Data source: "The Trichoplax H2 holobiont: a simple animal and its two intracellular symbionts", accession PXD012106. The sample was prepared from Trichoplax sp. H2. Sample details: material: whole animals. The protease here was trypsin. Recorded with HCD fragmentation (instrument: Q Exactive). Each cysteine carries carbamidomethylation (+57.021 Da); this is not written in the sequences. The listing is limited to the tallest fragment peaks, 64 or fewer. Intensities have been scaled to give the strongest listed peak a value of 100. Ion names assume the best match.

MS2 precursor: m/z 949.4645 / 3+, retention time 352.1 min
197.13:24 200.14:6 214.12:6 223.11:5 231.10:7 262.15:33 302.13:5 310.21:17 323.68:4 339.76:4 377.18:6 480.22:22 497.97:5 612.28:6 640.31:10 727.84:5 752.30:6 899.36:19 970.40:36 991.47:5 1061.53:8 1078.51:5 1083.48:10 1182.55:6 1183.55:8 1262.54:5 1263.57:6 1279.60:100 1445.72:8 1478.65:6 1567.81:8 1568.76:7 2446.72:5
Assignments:
- y2+, 262.15
- y3+, 377.18
- y6+, 752.30
- y7+, 899.36
- y8+, 970.40
- y9+, 1083.48
- y10+, 1182.55
- y11+, 1279.60
- y11++, 640.31
- b4+, 480.22
- b9+, 991.47
- b10+, 1078.51
- b13++, 727.84
- b11-H2O++, 612.28
- int. PV, 197.13
- int. VN, 214.12
- int. TE, 231.10
- int. TEA, 302.13
- int. IPV, 310.21
- y10+ iso1, 1183.55
Best hit: VDHQPITEASYVNIPVIAFCNTDSR (99%)
Calculated monoisotopic mass: 2845.3705 Da | Precursor mass error: +0.4 ppm | Share of listed intensity explained: 82% | Precursor neutral mass: 2845.372 Da